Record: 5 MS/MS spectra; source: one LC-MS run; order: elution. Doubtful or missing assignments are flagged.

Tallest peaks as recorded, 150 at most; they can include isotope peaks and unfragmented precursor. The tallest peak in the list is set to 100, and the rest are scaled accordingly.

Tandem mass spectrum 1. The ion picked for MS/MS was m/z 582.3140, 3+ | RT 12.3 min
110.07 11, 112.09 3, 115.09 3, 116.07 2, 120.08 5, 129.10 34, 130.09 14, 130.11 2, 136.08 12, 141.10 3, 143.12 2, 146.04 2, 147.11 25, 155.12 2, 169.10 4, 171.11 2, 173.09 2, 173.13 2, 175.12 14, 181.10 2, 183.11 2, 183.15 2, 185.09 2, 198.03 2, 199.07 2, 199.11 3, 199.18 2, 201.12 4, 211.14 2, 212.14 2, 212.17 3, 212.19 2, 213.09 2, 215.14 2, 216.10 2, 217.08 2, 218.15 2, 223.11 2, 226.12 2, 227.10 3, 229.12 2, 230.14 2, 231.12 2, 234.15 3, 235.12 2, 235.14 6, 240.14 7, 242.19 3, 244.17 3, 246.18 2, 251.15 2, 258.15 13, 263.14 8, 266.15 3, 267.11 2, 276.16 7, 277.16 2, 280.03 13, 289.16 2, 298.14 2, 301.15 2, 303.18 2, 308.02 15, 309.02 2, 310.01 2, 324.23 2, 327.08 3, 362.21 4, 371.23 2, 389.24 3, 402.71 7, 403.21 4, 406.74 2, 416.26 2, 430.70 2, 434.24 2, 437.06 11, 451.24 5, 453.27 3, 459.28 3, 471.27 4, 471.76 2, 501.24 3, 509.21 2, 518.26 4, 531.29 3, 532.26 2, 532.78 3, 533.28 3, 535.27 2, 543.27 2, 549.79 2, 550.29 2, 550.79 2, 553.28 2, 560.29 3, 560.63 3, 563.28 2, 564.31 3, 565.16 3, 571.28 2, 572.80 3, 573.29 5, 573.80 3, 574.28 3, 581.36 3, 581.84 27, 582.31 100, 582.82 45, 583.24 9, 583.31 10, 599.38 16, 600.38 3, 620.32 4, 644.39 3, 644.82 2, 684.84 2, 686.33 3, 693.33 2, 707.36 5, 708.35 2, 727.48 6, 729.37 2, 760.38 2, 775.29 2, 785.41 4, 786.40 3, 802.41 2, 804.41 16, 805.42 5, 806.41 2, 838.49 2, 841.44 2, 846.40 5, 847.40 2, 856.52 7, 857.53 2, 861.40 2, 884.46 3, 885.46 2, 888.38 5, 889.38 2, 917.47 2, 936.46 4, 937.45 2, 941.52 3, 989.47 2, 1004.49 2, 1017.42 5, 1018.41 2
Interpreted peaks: 110.07 is imm H | 129.10 is y1-H2O | 130.09 is y1-NH3 | 130.11 is y1-H2O 13C | 147.11 is y1 | 201.12 is y4-NH3++ | 234.15 is y2 | 240.14 is int(APA) | 242.19 is b2 | 258.15 is y5-H2O++ | 266.15 is int(PPA) | 298.14 is int(PAE) | 402.71 is y8++ | 403.21 is int(HPPA) | 406.74 is b8++ | 434.24 is int(PPAPA) | 459.28 is b4-NH3 | 471.27 is b9++ | 571.28 is int(PSSDLA) | 582.31 is prec+++ | 620.32 is y6 | 644.39 is b6 | 707.36 is y7 | 786.40 is y8-H2O | 804.41 is y8 | 805.42 is y8 13C | 941.52 is b9 | 1004.49 is y10
Best candidate: LKHPPAPAEPSSDLASK
Probability: 0.99
Next best: none close
Molecular formula: C77H125N21O25; Mass error: +2.6 ppm; From protein: Ribosome-binding protein 1 (RRBP1, Q9P2E9); Location: 1097-1113; Organism: Homo sapiens; Order not fixed by the main ion series: L1-K2, H3-A6, S12-A15

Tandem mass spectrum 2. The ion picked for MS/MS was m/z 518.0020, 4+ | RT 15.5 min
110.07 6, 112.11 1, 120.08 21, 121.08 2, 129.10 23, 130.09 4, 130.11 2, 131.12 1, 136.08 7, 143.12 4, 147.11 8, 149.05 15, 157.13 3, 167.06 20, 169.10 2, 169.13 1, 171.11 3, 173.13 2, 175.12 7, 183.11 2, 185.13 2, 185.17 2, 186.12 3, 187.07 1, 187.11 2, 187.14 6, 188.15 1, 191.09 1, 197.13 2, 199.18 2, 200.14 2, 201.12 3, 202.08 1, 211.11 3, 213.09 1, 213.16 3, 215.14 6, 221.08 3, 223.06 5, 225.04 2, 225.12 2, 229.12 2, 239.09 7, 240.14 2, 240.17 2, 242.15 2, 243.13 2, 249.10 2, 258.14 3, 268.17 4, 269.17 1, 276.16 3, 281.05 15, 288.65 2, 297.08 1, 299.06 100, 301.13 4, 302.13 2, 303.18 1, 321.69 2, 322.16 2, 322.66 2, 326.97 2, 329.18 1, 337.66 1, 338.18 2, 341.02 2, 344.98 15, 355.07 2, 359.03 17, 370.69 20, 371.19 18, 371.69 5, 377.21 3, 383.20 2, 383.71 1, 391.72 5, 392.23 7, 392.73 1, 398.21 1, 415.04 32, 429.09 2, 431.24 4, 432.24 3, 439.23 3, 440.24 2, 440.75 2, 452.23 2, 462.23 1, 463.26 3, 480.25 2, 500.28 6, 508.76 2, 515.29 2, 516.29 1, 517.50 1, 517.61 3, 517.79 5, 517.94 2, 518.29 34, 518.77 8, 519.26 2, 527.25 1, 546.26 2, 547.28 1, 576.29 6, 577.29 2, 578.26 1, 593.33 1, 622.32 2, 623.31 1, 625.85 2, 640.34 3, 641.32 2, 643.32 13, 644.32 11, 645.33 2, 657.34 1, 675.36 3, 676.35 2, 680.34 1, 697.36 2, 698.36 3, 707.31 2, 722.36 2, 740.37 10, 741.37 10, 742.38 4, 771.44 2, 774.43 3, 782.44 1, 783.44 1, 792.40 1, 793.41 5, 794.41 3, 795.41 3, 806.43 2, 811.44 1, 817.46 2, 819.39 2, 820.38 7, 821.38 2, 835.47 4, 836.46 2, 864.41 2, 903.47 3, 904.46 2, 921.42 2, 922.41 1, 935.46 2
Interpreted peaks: 110.07 is imm H | 120.08 is imm F | 121.08 is imm F 13C | 136.08 is imm Y | 175.12 is y1 | 288.65 is y4++ | 329.18 is y5-H2O++ | 338.18 is y2 | 439.23 is y3 | 452.23 is y7++ | 462.23 is b4 | 576.29 is y4 | 577.29 is y4 13C | 641.32 is y16+++ | 657.34 is y5-H2O | 675.36 is y5 | 774.43 is y6 | 903.47 is y7
Best candidate: FGKEEM[Oxidation]QSNVEVVHTYR
Probability: 0.85
Next best: none close
Molecular formula: C89H137N25O30S; Mass error: +5.1 ppm; From protein: Protein NDRG1 (NDRG1, Q92597); Location: 196-212; Organism: Homo sapiens; Order not fixed by the main ion series: G2-E4, E5-V10

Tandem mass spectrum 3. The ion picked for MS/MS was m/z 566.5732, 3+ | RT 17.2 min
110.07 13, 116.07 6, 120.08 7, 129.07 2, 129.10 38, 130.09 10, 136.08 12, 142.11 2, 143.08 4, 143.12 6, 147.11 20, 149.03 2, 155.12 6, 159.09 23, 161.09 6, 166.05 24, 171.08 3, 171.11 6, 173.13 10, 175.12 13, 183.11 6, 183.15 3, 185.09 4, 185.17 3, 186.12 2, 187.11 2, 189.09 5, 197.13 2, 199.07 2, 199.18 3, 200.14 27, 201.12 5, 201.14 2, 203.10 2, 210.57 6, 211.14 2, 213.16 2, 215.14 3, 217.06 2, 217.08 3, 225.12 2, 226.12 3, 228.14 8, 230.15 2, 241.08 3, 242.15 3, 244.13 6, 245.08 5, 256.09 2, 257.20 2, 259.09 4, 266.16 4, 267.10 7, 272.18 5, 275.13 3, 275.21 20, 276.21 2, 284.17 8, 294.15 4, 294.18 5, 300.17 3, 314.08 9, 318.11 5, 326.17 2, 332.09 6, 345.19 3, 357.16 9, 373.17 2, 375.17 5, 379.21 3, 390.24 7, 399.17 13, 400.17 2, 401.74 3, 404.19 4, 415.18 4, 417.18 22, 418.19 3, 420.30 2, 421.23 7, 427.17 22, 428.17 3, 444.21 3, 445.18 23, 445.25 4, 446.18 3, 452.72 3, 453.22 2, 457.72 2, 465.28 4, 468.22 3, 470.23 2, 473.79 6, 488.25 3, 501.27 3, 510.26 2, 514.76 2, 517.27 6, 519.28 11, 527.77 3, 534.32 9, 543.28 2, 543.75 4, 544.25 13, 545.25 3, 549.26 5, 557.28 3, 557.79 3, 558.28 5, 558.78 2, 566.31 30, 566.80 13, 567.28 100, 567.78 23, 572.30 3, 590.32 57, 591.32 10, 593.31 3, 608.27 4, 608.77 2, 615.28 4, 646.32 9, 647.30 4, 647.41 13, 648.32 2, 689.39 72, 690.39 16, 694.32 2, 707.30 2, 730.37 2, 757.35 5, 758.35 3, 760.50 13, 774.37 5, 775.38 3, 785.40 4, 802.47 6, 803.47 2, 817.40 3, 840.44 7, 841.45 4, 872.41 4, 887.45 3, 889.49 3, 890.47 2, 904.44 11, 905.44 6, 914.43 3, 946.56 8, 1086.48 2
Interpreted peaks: 110.07 is imm H | 120.08 is imm F | 166.05 is y1 | 203.10 is y2-CH4SO | 267.10 is y2 | 457.72 is b8++ | 468.22 is b4 | 543.75 is b10++ | 608.27 is b11++ | 608.77 is b11++ 13C | 615.28 is b5 | 707.30 is b13-H2O++ | 785.40 is b7 | 914.43 is b8 | 1086.48 is b10
Best candidate: SKDHFGLEGDEESTM[Oxidation]
Probability: 0.80
Next best: none close

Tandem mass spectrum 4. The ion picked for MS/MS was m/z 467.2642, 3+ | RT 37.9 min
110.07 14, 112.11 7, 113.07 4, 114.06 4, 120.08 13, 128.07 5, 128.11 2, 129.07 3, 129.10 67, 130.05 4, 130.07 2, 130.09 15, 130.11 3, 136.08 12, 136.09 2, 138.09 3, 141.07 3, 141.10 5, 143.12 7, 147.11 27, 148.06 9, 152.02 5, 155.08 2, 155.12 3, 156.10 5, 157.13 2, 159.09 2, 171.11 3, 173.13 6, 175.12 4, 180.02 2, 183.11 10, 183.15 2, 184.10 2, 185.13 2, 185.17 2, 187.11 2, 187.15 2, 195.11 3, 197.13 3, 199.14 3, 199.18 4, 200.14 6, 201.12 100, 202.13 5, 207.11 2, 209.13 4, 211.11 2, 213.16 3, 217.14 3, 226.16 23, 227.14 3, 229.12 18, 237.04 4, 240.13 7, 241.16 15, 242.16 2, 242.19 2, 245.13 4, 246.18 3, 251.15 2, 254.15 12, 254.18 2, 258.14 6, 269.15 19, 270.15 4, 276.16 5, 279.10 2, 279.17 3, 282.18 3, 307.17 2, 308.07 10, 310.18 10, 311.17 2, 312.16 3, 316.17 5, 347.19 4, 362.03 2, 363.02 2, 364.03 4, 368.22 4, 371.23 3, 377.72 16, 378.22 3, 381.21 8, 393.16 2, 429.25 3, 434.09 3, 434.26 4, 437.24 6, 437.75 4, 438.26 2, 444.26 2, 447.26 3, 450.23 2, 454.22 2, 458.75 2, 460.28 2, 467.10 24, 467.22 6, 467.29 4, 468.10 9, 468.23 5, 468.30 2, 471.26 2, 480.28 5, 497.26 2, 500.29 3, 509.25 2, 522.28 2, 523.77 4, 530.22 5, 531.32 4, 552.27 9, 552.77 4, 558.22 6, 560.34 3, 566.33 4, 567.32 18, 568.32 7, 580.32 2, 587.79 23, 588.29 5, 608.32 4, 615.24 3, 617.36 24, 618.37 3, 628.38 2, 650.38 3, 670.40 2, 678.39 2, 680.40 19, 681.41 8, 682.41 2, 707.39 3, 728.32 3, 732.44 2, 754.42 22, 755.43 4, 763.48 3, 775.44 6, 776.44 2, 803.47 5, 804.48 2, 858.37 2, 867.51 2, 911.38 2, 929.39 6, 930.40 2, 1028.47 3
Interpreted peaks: 112.11 is a1 | 120.08 is imm F | 130.05 is y1-H2O | 130.07 is y2-NH3++ | 148.06 is y1 | 241.16 is a2 | 242.16 is a2 13C | 258.14 is y2-H2O | 269.15 is b2 | 270.15 is b2 13C | 276.16 is y2 | 347.19 is y3 | 368.22 is b3 | 460.28 is y4 | 497.26 is b4 | 531.32 is y5 | 566.33 is y10++ | 678.39 is y6 | 775.44 is y7 | 776.44 is y7 13C
Best candidate: [Delta:H(2)C(2)]-IEVEKPFAIAKE
Probability: 0.40
Next best: none close

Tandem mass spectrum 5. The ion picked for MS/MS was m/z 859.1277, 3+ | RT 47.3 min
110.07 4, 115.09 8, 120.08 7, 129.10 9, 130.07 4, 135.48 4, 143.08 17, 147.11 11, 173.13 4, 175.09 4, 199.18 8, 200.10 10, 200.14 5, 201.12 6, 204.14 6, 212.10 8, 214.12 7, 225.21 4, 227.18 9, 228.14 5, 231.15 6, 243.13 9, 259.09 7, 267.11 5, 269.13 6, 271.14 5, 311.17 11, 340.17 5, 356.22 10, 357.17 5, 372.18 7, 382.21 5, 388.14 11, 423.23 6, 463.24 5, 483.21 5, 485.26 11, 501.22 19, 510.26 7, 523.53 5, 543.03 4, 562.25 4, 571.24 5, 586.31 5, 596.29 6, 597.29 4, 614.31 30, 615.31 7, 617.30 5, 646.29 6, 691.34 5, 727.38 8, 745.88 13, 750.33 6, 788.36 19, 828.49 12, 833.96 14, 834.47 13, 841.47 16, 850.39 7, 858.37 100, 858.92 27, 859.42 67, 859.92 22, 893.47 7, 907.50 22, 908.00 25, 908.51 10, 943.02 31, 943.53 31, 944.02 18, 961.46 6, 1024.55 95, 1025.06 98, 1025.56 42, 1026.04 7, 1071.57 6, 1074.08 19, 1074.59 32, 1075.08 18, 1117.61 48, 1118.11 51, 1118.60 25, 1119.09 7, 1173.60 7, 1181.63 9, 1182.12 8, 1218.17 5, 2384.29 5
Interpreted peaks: 115.09 is a2 | 120.08 is imm F | 143.08 is b2 | 173.13 is int(SL-CO) | 200.10 is int(AQ) | 201.12 is int(SL) | 214.12 is b3 | 271.14 is int(AAQ) | 510.26 is b6-H2O | 691.34 is b7 | 828.49 is y8 | 833.96 is y17++ | 834.47 is y17++ 13C | 907.50 is y18++ | 908.00 is y18++ 13C | 908.51 is y18++ 13C2 | 943.02 is y19++ | 943.53 is y19++ 13C | 944.02 is y19++ 13C2 | 1024.55 is y20++ | 1025.06 is y20++ 13C | 1025.56 is y20++ 13C2 | 1071.57 is y11 | 1074.08 is y21++ | 1117.61 is y22++ | 1118.11 is y22++ 13C | 1118.60 is y22++ 13C2 | 1181.63 is y23++ | 1182.12 is y23++ 13C
Best candidate: AAAQSVYAFSARPLAGGEPVSLGSLR
Probability: 0.90
Next best: none close
Molecular formula: C114H183N33O35; Mass error: +2.3 ppm; From protein: Glutathione peroxidase 1 (GPX1, P07203); Location: 11-36; Organism: Homo sapiens; Order not fixed by the main ion series: S10-A15, G16-E18, P19-R26

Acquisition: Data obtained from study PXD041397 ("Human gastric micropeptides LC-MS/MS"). The biological source of the sample is Homo sapiens. Protein cleavage by trypsin. Acquisition was done on Orbitrap Fusion Lumos.